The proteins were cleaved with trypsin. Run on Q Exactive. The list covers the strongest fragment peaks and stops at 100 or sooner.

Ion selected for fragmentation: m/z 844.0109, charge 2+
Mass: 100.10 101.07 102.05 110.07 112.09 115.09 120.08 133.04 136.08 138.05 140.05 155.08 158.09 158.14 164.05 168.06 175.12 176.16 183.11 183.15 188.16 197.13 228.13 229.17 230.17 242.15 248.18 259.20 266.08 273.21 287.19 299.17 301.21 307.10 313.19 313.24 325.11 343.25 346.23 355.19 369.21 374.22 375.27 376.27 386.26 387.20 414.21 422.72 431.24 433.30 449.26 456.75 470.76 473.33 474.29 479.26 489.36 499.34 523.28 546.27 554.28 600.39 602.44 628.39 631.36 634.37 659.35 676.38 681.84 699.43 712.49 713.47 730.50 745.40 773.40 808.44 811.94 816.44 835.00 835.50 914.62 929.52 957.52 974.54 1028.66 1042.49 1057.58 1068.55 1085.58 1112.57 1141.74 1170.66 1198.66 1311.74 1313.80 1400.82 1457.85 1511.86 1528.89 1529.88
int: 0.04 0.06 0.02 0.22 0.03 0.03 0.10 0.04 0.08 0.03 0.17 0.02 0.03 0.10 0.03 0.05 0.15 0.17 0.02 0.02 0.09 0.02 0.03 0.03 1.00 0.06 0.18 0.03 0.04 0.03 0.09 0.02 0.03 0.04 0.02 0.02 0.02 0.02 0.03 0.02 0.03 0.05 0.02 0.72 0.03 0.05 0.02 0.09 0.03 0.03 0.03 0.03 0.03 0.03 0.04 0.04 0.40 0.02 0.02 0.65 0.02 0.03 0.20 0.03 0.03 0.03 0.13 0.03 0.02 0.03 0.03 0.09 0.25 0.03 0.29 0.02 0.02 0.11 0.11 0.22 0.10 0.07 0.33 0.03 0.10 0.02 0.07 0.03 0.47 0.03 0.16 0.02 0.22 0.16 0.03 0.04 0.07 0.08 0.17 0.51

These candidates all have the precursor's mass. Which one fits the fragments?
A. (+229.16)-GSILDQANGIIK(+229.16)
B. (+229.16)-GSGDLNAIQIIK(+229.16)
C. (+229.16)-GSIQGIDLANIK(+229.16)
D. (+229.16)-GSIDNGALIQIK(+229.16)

Option B, (+229.16)-GSGDLNAIQIIK(+229.16).

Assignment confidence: confident
Labelled peaks:
cleaved tag: 230.17
y1: 376.27
b4: 546.27
b9: 1085.58
y2: 489.36
b8: 957.52
b6: 773.40
y4: 730.50
b10: 1198.66
prec-NH3++: 835.50
y3: 602.44
y8: 1141.74
b11: 1311.74
b5: 659.35
prec-H2O++: 835.00
y6: 914.62
y7: 1028.66
b1: 287.19
y4-NH3: 713.47
a9: 1057.58
a8: 929.52
Imm-Q: 101.07
internal IQ: 242.15
b2: 374.22
y11: 1400.82
y10: 1313.80
b3: 431.24
a6: 745.40
a2: 346.23
a1: 259.20
y4-H2O: 712.49
internal LN: 228.13
a5: 631.36
b9-NH3: 1068.55
internal LNA: 299.17
internal AIQ: 313.19
a10: 1170.66